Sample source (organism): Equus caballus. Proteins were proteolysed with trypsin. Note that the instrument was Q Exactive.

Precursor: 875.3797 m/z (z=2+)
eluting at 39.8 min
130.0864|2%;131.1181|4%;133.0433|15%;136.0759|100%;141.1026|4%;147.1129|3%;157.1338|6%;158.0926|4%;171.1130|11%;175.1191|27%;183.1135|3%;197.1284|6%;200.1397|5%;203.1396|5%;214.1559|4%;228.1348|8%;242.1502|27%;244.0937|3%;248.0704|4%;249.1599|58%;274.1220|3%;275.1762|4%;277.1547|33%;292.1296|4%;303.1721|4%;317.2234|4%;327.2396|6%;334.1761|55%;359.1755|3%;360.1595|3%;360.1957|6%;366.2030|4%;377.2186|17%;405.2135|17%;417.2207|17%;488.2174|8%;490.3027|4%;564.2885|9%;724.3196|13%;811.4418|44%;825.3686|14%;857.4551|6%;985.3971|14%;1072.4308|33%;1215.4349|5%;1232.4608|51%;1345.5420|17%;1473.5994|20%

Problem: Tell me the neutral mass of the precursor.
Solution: From (m/z − 1.00728) × 2 we get 1748.745 Da.

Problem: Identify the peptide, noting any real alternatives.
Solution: YLGAIC[Carbamidomethyl]SC[Carbamidomethyl]TC[Carbamidomethyl]FGGQR - 99%

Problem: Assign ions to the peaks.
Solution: 136.0759 is Y immonium | 249.1599 is a2 | 334.1761 is b3 | 1232.4608 is y10 | 1072.4308 is y9 | 277.1547 is b2 | 175.1191 is y1 | 242.1502 is internal LGA | 1473.5994 is y13 | 377.2186 is a4 | 417.2207 is y4 | 1345.5420 is y11 | 405.2135 is b4 | 133.0433 is C(cam) immonium | 985.3971 is y8 | 825.3686 is y7 | 724.3196 is y6 | 171.1130 is internal LG | 564.2885 is y5 | 360.1957 is y3 | 1215.4349 is y10-NH3 | 158.0926 is y1-NH3 | 248.0704 is internal C[Carbamidomethyl]S | 274.1220 is internal IC[Carbamidomethyl]

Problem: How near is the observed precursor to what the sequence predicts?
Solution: The theoretical value, m/z 875.3789, yields a relative error of +0.9 ppm.